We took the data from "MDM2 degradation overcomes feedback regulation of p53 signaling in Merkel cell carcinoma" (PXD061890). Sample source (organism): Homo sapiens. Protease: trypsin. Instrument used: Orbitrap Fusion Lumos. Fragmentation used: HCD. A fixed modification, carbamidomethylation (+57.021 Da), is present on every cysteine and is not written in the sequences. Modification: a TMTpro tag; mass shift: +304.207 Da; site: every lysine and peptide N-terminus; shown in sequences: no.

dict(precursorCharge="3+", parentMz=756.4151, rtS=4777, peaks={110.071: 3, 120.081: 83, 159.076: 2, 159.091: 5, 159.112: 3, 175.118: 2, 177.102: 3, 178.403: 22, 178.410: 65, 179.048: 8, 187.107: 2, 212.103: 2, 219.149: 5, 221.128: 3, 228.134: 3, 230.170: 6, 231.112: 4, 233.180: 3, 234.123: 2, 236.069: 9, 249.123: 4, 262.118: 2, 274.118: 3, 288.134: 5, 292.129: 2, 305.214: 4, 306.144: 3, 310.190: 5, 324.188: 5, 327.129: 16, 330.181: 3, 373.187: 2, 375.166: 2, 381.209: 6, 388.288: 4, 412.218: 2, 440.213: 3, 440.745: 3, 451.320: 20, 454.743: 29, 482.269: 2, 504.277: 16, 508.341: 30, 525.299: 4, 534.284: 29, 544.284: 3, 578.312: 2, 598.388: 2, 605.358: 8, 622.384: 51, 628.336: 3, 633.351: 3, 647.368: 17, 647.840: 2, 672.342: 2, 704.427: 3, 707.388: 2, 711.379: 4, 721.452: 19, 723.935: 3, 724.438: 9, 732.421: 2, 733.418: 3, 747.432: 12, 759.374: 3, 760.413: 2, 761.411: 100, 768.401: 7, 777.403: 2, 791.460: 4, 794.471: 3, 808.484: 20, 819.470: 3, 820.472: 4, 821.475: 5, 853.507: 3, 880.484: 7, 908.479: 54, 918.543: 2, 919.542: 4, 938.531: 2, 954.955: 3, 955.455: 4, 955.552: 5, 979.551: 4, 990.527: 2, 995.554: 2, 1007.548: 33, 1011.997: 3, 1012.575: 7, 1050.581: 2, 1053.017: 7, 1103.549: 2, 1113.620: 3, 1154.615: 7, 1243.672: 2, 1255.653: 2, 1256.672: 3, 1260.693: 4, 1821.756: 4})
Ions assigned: 120.081 -> imm(F); 159.076 -> TG internal; 159.112 -> SV-CO internal; 187.107 -> SV internal; 221.128 -> FT-CO internal; 228.134 -> IN internal; 231.112 -> FT-H2O internal; 234.123 -> NF-CO internal; 249.123 -> FT internal; 262.118 -> NF internal; 274.118 -> GFS-H2O internal; 288.134 -> FTG-H2O internal; 292.129 -> GFS internal; 305.214 -> cleaved tag; 306.144 -> FTG internal; 451.320 -> y1; 508.341 -> y2; 534.284 -> b3; 605.358 -> y3-NH3; 622.384 -> y3; 647.368 -> b4; 704.427 -> y4-NH3; 721.452 -> y4; 733.418 -> a5; 761.411 -> b5; 791.460 -> y5-NH3; 808.484 -> y5; 880.484 -> a6; 908.479 -> b6; 938.531 -> y6-NH3; 955.552 -> y6; 979.551 -> a7; 990.527 -> b7-NH3; 995.554 -> y7-NH3; 1007.548 -> b7; 1012.575 -> y7; 1113.620 -> y8; 1154.615 -> b8; 1243.672 -> y9-NH3; 1255.653 -> b9; 1260.693 -> y9
Suggested sequence: GGDINFVFTGFSVNGK (0.99)
Molecular formula: C92[13C]14H161N21[15N]4O29; Calculated mass: 2266.2243 Da; Share of listed intensity explained: 62%; Cleavages seen: 13 of 15; Precursor neutral mass: 2266.223 Da; Order taken from the database: G1-D3